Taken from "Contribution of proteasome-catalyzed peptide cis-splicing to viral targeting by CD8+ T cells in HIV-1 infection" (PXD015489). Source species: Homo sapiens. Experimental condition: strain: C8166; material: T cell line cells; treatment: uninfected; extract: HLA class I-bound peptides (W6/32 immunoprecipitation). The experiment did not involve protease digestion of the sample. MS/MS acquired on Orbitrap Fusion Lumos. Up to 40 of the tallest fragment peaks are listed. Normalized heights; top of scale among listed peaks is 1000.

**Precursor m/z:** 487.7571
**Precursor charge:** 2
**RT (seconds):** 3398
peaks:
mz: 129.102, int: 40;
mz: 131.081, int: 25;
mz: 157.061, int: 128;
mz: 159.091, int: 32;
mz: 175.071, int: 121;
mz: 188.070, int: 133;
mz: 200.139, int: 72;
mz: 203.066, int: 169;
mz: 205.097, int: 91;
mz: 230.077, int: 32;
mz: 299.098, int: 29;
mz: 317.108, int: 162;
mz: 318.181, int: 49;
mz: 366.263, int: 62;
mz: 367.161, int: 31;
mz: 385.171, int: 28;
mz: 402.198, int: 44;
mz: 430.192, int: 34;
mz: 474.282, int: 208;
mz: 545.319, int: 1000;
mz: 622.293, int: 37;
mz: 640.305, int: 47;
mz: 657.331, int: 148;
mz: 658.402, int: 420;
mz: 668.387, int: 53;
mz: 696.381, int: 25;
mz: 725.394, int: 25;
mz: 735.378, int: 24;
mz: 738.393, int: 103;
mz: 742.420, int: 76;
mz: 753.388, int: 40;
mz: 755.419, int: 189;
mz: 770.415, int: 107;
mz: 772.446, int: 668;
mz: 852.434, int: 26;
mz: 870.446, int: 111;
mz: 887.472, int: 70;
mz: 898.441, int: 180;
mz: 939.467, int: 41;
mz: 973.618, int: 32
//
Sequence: SDNLARLW
Est. probability: 0.99
Modified residues: none | Elemental formula: C43H67N13O13 | Monoisotopic mass: 973.4981 Da | Precursor error: +1.6 ppm | Protein match: Target of rapamycin complex subunit LST8 (MLST8, Q9BVC4) | Organism: Homo sapiens | Stretches of unproven order: none
Ions assigned: 545.319 = y4, 772.446 = y6, 658.402 = y5, 474.282 = y3, 755.419 = y6-NH3, 203.066 = b2, 317.108 = b3, 657.331 = b6, 175.071 = a2, 870.446 = y7-NH3, 770.415 = b7, 205.097 = y1, 742.420 = a7, 887.472 = y7, 318.181 = y2, 640.305 = b6-NH3, 402.198 = a4, 753.388 = b7-NH3, 430.192 = b4, 230.077 = int DN, 159.091 = immonium W, 299.098 = b3-H2O